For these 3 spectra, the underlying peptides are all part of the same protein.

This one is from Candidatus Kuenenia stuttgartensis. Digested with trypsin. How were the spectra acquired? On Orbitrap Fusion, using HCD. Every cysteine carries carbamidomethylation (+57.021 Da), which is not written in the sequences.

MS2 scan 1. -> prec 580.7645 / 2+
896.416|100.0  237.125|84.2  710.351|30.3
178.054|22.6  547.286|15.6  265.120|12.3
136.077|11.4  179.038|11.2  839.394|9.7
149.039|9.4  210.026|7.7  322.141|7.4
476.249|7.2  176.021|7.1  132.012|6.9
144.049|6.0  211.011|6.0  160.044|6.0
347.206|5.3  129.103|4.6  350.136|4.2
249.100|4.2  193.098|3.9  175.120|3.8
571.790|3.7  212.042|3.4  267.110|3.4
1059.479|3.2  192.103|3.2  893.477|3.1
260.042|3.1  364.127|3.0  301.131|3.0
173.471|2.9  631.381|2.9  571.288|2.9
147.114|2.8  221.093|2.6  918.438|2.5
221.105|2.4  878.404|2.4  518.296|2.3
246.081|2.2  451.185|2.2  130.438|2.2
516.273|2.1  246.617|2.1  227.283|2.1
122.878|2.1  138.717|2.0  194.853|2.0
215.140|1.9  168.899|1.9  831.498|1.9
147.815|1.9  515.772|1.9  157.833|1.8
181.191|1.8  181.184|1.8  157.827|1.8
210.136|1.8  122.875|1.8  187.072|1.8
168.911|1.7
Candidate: TYGEYAETAR
Estimated probability: 99%
Labelled peaks:
m/z 136.077: immonium Y
m/z 175.120: y1+
m/z 187.072: internal GE
m/z 193.098: internal YG-CO
m/z 221.093: internal YG
m/z 237.125: a2+
m/z 265.120: b2+
m/z 322.141: b3+
m/z 347.206: y3+
m/z 350.136: internal YGE
m/z 451.185: b4+
m/z 476.249: y4+
m/z 547.286: y5+
m/z 710.351: y6+
m/z 839.394: y7+
m/z 878.404: y8-H2O+
m/z 896.416: y8+
m/z 1059.479: y9+

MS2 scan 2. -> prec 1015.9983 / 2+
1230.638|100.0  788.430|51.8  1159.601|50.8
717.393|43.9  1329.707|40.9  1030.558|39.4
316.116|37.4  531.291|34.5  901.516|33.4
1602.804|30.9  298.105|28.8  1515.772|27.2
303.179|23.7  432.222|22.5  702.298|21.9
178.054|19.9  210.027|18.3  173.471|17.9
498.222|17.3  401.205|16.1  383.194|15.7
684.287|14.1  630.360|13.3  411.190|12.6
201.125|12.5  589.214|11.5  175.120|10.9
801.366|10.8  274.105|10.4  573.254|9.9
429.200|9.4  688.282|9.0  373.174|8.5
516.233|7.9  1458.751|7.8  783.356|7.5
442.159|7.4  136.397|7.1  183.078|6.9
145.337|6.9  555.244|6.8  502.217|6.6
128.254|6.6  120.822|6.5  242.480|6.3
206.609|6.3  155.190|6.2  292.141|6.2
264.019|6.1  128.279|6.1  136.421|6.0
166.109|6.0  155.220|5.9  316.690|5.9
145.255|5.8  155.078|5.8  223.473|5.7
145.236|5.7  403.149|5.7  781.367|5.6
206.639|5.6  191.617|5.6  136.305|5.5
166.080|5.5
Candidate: EADISGEVAEEIASVVEQR
Estimated probability: 99%
Labelled peaks:
m/z 175.120: y1+
m/z 183.078: b2-H2O+
m/z 201.125: internal IS
m/z 274.105: internal SGE
m/z 298.105: b3-H2O+
m/z 303.179: y2+
m/z 316.116: b3+
m/z 373.174: internal DISG
m/z 401.205: a4+
m/z 411.190: b4-H2O+
m/z 429.200: b4+
m/z 432.222: y3+
m/z 498.222: b5-H2O+
m/z 516.233: b5+
m/z 531.291: y4+
m/z 555.244: b6-H2O+
m/z 573.254: b6+
m/z 630.360: y5+
m/z 684.287: b7-H2O+
m/z 702.298: b7+
m/z 717.393: y6+
m/z 783.356: b8-H2O+
m/z 788.430: y7+
m/z 801.366: b8+
m/z 901.516: y8+
m/z 1030.558: y9+
m/z 1159.601: y10+
m/z 1230.638: y11+
m/z 1329.707: y12+
m/z 1458.751: y13+
m/z 1515.772: y14+
m/z 1602.804: y15+

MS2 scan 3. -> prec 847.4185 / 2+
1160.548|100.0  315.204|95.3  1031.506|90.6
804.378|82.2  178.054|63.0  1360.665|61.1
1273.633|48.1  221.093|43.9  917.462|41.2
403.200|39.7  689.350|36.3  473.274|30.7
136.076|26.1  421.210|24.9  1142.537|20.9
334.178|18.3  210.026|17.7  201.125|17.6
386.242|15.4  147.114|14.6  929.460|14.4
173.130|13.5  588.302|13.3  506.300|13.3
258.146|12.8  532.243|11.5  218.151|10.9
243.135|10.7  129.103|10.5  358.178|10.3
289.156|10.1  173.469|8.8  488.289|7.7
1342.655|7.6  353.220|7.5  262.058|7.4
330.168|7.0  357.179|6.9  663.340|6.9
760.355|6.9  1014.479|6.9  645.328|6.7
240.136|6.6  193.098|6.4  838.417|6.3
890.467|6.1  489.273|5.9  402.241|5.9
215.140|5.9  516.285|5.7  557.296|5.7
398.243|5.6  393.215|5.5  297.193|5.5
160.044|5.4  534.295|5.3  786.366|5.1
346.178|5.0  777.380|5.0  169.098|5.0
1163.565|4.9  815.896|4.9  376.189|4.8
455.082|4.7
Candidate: YGLSLENLDTDSAPAK
Estimated probability: 99%
Labelled peaks:
m/z 129.103: y1-H2O+
m/z 136.076: immonium Y
m/z 147.114: y1+
m/z 169.098: internal AP
m/z 193.098: a2+
m/z 201.125: y2-NH3+
m/z 215.140: internal LE-CO
m/z 218.151: y2+
m/z 221.093: b2+
m/z 240.136: internal APA
m/z 243.135: internal LE
m/z 258.146: internal GLS
m/z 297.193: y3-H2O+
m/z 315.204: y3+
m/z 330.168: internal SLE
m/z 334.178: b3+
m/z 357.179: internal LEN
m/z 386.242: y4+
m/z 393.215: a4+
m/z 403.200: b4-H2O+
m/z 421.210: b4+
m/z 473.274: y5+
m/z 506.300: a5+
m/z 516.285: b5-H2O+
m/z 534.295: b5+
m/z 588.302: y6+
m/z 645.328: b6-H2O+
m/z 663.340: b6+
m/z 689.350: y7+
m/z 760.355: b7-NH3+
m/z 777.380: b7+
m/z 786.366: y8-H2O+
m/z 804.378: y8+
m/z 838.417: p-H2O++
m/z 890.467: b8+
m/z 917.462: y9+
m/z 1014.479: y10-NH3+
m/z 1031.506: y10+
m/z 1142.537: y11-H2O+
m/z 1160.548: y11+
m/z 1273.633: y12+
m/z 1342.655: y13-H2O+
m/z 1360.665: y13+

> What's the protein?
Putative oxygen sensitive ribonucleoside triphosphate reductase NrdD (nrdD, Q1PZG5, Kuenenia stuttgartiensis).

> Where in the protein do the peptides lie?
EADISGEVAEEIASVVEQR (143-161), YGLSLENLDTDSAPAK (282-297), TYGEYAETAR (395-404).

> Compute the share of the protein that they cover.
Residue count: 45 covered of 812 total (6%).